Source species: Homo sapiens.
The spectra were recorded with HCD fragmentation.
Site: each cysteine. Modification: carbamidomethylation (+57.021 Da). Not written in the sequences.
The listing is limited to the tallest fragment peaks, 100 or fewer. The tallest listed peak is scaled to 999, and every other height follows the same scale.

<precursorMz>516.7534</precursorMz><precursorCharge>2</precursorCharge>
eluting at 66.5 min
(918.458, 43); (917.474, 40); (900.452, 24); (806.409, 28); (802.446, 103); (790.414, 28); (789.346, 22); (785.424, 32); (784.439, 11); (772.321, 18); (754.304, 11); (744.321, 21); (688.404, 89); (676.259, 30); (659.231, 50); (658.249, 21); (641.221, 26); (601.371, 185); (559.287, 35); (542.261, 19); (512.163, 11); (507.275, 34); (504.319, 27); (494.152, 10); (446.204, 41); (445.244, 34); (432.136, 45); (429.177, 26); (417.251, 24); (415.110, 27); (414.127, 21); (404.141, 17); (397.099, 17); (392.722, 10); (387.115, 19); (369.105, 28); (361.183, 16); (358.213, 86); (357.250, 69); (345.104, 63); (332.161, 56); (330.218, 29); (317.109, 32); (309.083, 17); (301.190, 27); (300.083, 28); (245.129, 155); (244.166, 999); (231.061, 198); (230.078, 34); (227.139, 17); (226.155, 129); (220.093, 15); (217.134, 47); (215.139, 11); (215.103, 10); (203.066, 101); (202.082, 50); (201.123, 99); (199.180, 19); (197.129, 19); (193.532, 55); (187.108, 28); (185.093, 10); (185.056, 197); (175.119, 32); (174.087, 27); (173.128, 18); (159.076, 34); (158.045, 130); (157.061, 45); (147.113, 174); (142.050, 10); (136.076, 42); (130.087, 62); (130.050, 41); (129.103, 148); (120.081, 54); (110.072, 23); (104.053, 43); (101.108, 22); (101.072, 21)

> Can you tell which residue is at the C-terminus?
That is lysine (K).

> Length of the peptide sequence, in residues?
It has 9 residues.

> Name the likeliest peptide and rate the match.
N(deam)DNSPFIPK
Confidence in the match: 99%

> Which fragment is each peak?
  101.108 immonium K
  120.081 immonium F
  129.103 y1-18
  130.087 y1-17
  147.113 y1
  174.087 NS-28 internal
  185.093 SP internal
  202.082 NS internal
  203.066 a2
  217.134 PF-28 internal
  226.155 y2-18
  227.139 y2-17
  230.078 DN internal
  231.061 b2
  244.166 y2
  245.129 PF internal
  301.190 y5(2+)
  317.109 a3
  332.161 SPF internal
  345.104 b3
  357.250 y3
  358.213 PFI internal
  392.722 y7-18(2+)
  404.141 a4
  414.127 b4-18
  415.110 b4-17
  432.136 b4
  445.244 SPFI internal
  446.204 NSPF internal
  504.319 y4
  512.163 b5-17
  601.371 y5
  658.249 b6-18
  659.231 b6-17
  676.259 b6
  688.404 y6
  772.321 b7-17
  784.439 y7-18
  785.424 y7-17
  789.346 b7
  802.446 y7
  900.452 y8-17
  917.474 y8

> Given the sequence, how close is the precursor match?
By calculation the m/z is 516.7535, which means an error of -0.1 ppm.

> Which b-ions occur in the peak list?
b2, b3, b4, b6 and b7.

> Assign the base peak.
At m/z 244.166 the ion is y2, which denotes the last 2 residues (PK), charge 1+.